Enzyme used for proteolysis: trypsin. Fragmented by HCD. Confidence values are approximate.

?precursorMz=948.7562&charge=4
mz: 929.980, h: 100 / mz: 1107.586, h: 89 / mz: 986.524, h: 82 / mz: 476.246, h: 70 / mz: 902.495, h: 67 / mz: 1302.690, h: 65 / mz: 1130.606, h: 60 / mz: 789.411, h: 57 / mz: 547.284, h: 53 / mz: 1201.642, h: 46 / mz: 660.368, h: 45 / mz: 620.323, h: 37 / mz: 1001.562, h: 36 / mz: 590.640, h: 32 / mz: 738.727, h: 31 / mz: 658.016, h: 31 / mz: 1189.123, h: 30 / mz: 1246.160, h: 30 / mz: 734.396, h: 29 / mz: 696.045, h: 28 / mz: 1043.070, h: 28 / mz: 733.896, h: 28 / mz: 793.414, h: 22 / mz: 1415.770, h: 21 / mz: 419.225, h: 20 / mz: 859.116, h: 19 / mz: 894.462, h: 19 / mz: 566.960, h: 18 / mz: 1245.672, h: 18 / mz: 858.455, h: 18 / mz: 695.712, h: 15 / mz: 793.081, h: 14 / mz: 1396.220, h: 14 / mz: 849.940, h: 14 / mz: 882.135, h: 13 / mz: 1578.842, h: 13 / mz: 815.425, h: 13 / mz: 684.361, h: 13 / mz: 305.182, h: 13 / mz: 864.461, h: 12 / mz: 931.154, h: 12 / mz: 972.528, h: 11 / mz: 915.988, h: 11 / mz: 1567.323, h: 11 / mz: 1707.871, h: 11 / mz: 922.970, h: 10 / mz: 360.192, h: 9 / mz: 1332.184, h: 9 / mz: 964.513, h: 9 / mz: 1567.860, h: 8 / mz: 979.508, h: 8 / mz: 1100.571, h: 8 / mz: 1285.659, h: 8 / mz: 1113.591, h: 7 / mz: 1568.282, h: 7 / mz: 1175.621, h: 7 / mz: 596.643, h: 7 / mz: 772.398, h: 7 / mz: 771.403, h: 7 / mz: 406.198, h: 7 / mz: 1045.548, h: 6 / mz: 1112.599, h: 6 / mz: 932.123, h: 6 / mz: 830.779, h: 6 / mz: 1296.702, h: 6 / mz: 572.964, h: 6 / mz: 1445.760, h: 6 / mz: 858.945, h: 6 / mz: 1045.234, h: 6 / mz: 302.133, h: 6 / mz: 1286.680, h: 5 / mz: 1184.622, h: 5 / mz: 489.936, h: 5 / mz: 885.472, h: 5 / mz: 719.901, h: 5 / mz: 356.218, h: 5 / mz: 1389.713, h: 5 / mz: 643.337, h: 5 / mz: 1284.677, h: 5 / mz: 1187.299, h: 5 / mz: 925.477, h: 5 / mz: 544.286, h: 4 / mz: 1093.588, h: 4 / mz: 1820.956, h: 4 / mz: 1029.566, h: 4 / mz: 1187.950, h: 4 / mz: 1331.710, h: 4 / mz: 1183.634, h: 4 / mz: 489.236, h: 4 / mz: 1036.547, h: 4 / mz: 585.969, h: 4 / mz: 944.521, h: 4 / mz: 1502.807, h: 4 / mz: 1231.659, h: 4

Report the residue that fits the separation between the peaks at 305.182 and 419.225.
The distance between the peaks is 114.043, which fits the residue mass of asparagine (N), 114.043.

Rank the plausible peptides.
TRTTSHGRVGATAAVYSAAILEYLTAEVLELAGNASK - 99%

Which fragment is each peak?
internal TAE at 302.133; y(3) at 305.182; internal ILE at 356.218; internal LEY at 406.198; y(4) at 419.225; y(5) at 476.246; b(5) at 547.284; b(17)^3+ at 572.964; b(18)^3+ at 596.643; b(19)^3+ at 620.323; y(7)-NH3 at 643.337; b(20)^3+ at 658.016; y(7) at 660.368; b(14)^2+ at 684.361; b(21)^3+ at 695.712; b(21)^3+ M+1 at 696.045; b(15)^2+ at 733.896; b(15)^2+ M+1 at 734.396; b(22)^3+ at 738.727; y(8)-H2O at 771.403; y(8) at 789.411; b(23)^3+ at 793.081; b(23)^3+ M+1 at 793.414; b(16)^2+ at 815.425; b(24)^3+ at 830.779; b(17)-H2O^2+ at 849.940; b(17)^2+ at 858.945; b(25)^3+ at 864.461; y(9)-NH3 at 885.472; b(18)^2+ at 894.462; y(9) at 902.495; b(19)^2+ at 929.980; b(27)^3+ at 931.154; b(9)-NH3 at 979.508; b(20)^2+ at 986.524; y(10) at 1001.562; y(20)-H2O^2+ at 1029.566; b(21)^2+ at 1043.070; b(22)^2+ at 1107.586; y(11)-H2O at 1112.599; y(11) at 1130.606; y(12)-H2O at 1183.634; y(12)-NH3 at 1184.622; b(23)^2+ at 1189.123; y(12) at 1201.642; b(24)^2+ at 1245.672; y(13)-H2O at 1284.677; y(13)-NH3 at 1285.659; y(13) at 1302.690; b(26)^2+ at 1331.710; b(27)^2+ at 1396.220; y(14) at 1415.770; b(28)^2+ at 1445.760; y(15) at 1578.842; y(16) at 1707.871; y(17) at 1820.956

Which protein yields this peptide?
Histone H2A.V (H2AZ2, Q71UI9), residues 39 to 75.

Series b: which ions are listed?
b5, b14, b15, b16, b17, b18, b19, b20, b21, b22, b23, b24, b25, b26, b27 and b28.

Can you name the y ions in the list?
y3, y4, y5, y7, y8, y9, y10, y11, y12, y13, y14, y15, y16 and y17.

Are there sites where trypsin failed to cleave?
2, on the C-terminal side of R2 and R8.